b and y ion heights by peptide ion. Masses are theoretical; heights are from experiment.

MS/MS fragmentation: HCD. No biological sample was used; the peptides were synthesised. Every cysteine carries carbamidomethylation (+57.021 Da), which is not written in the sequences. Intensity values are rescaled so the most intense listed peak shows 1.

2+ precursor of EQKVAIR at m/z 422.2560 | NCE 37
175.1190[0.87] (y1)
288.2030[0.13] (y2)
359.2401[0.93] (y3)
458.3085[1.00] (y4)
586.4035[0.72] (y5)

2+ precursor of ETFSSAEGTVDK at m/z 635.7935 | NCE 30
147.1128[0.35] (y1)
231.0975[0.67] (b2)
262.1397[0.19] (y2)
361.2082[0.08] (y3)
462.2558[0.11] (y4)
519.2773[0.39] (y5)
648.3199[0.40] (y6)
719.3570[0.49] (y7)
806.3890[0.72] (y8)
893.4211[1.00] (y9)
1040.4895[0.45] (y10)
1141.5371[0.08] (y11)

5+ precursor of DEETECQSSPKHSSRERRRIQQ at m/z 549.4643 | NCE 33
147.0764[0.03] (y1)
245.0768[0.86] (b2)
286.1790[0.01] (y6+++)
350.7143[0.01] (y5++)
374.1194[0.11] (b3)
388.2191[0.01] (y3)
410.2375[0.01] (y9+++)
428.7648[0.13] (y6++)
439.2482[0.01] (y10+++)
475.1671[0.03] (b4)
484.9345[0.04] (y11+++)
493.2861[0.01] (y7++)
527.6329[0.01] (y12+++)
544.3202[0.01] (y4)
559.9838[0.29] (y13+++)
588.9944[0.29] (y14+++)
604.2097[0.01] (b5)
618.0051[1.00] (y15+++)
658.3687[0.01] (y10++)
660.6913[0.68] (y16+++)
714.0349[0.84] (y17+++)
726.8982[0.01] (y11++)
757.0491[0.29] (y18+++)
790.7316[0.04] (y19+++)
839.4720[0.01] (y13++)
926.5041[0.01] (y15++)

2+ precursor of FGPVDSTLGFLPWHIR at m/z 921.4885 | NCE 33
175.1190[0.14] (y1)
205.0972[0.02] (b2)
288.2030[0.13] (y2)
302.1499[0.14] (b3)
401.2183[0.07] (b4)
425.2619[0.14] (y3)
516.2453[0.17] (b5)
569.8297[0.01] (y9++)
603.2773[0.04] (b6)
611.3412[0.07] (y4)
620.3535[0.01] (y10++)
663.8695[0.01] (y11++)
704.3250[0.03] (b7)
708.3940[1.00] (y5)
721.3830[0.03] (y12++)
770.9172[0.01] (y13++)
817.4091[0.04] (b8)
819.4435[0.16] (y14++)
821.4781[0.34] (y6)
847.9543[0.06] (y15++)
874.4305[0.02] (b9)
968.5465[0.22] (y7)
1021.4989[0.03] (b10)
1025.5680[0.96] (y8)
1134.5830[0.03] (b11)
1138.6520[0.40] (y9)
1231.6357[0.01] (b12)
1239.6997[0.25] (y10)
1326.7317[0.33] (y11)
1441.7587[0.37] (y12)
1540.8270[0.05] (y13)
1554.7739[0.01] (b14)
1637.8799[0.01] (y14)
1667.8580[0.01] (b15)
1694.9012[0.01] (y15)

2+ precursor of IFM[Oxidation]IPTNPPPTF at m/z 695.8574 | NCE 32
166.0863[0.23] (y1)
261.1598[0.11] (b2)
267.1339[0.07] (y2)
364.1867[0.20] (y3)
408.1952[0.69] (b3)
461.2395[0.63] (y4)
521.2792[0.14] (b4)
558.2922[1.00] (y5)
618.3320[0.02] (b5)
672.3351[0.04] (y6)
833.4226[0.19] (b7)
870.4356[0.08] (y8)
983.5197[0.02] (y9)
1027.5281[0.02] (b9)

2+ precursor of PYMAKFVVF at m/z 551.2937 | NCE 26
166.0863[1.00] (y1)
261.1234[0.29] (b2)
265.1547[0.20] (y2)
419.2200[0.16] (b7++)
468.7542[0.33] (b8++)
591.2960[0.10] (b5)
639.3865[0.06] (y5)
710.4236[0.13] (y6)
837.4327[0.25] (b7)
841.4641[0.39] (y7)
936.5012[0.38] (b8)
1004.5274[0.17] (y8)

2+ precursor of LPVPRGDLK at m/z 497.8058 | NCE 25
147.1128[0.11] (y1)
211.1441[0.12] (b2)
260.1969[0.84] (y2)
310.2125[0.08] (b3)
392.7374[0.04] (y7++)
424.7531[0.01] (b8++)
441.2638[0.68] (y8++)
685.3992[0.31] (y6)
735.4148[1.00] (b7)
784.4676[0.11] (y7)
848.4988[0.10] (b8)
881.5203[0.15] (y8)

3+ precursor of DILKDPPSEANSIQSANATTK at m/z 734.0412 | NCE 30
147.1128[0.08] (y1)
229.1183[0.40] (b2)
248.1605[0.13] (y2)
342.2024[0.14] (b3)
349.2082[0.17] (y3)
410.7116[0.03] (y8++)
420.2453[0.09] (y4)
467.2536[0.04] (y9++)
470.2973[0.06] (b4)
498.2558[0.10] (b9++)
533.7744[0.05] (b10++)
534.2882[0.21] (y5)
567.7911[0.03] (y11++)
585.3243[0.38] (b5)
590.7958[0.07] (b11++)
603.3097[0.02] (y12++)
605.3253[0.24] (y6)
634.3119[0.28] (b12++)
682.3770[0.09] (b6)
692.3574[0.69] (y7)
808.3997[0.10] (y16++)
820.4159[1.00] (y8)
866.4618[0.07] (b8)
933.5000[0.29] (y9)
995.5044[0.21] (b9)
1020.5320[0.17] (y10)
1066.5415[0.17] (b10)
1134.5750[0.11] (y11)
1180.5845[0.06] (b11)
1205.6121[0.03] (y12)
1267.6165[0.09] (b12)
1380.7006[0.03] (b13)

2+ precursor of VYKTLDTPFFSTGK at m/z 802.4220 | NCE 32
147.1128[0.10] (y1)
204.1343[0.25] (y2)
263.1390[0.21] (b2)
305.1819[0.26] (y3)
391.2340[0.15] (b3)
392.2054[0.51] (y7++)
392.2140[0.51] (y4)
492.2816[0.45] (b4)
539.2824[0.33] (y5)
605.3657[0.10] (b5)
607.3086[0.01] (y11++)
671.3561[0.69] (y12++)
686.3508[0.08] (y6)
720.3926[0.09] (b6)
752.8878[0.13] (y13++)
783.4036[0.93] (y7)
884.4512[0.65] (y8)
999.4782[0.62] (y9)
1065.5615[0.02] (b9)
1112.5623[0.60] (y10)
1213.6100[1.00] (y11)
1341.7048[0.19] (y12)

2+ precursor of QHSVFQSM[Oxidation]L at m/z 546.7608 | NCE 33
132.1019[0.34] (y1)
266.1248[0.63] (b2)
279.1373[0.95] (y2)
300.1505[0.08] (b5++)
353.1568[0.38] (b3)
364.1797[0.19] (b6++)
366.1693[0.60] (y3)
407.6957[0.14] (b7++)
452.2252[0.58] (b4)
494.2279[0.05] (y4)
599.2936[1.00] (b5)
641.2963[0.07] (y5)
727.3522[0.54] (b6)
814.3842[0.41] (b7)
961.4196[0.08] (b8)

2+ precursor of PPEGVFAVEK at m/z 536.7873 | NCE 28
147.1128[0.26] (y1)
195.1128[0.04] (b2)
276.1554[0.22] (y2)
324.1554[0.04] (b3)
375.2238[0.03] (y3)
446.2609[0.03] (y4)
480.2453[0.06] (b5)
488.2609[1.00] (y9++)
593.3293[0.06] (y5)
627.3137[0.04] (b6)
698.3508[0.17] (b7)
749.4192[0.11] (y7)
797.4192[0.18] (b8)
878.4618[0.08] (y8)
926.4618[0.17] (b9)
975.5146[0.32] (y9)

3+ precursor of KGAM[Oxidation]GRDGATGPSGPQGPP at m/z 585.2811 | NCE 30
116.0706[0.07] (y1)
213.1234[1.00] (y2)
270.1448[0.30] (y3)
509.7404[0.03] (b11++)
558.2667[0.02] (b12++)
601.7828[0.11] (b13++)
630.2935[0.38] (b14++)
678.8199[0.04] (b15++)
732.3458[0.03] (b7)
742.8492[0.54] (b16++)
771.3599[0.88] (b17++)
1018.4734[0.03] (b11)
1259.5797[0.03] (b14)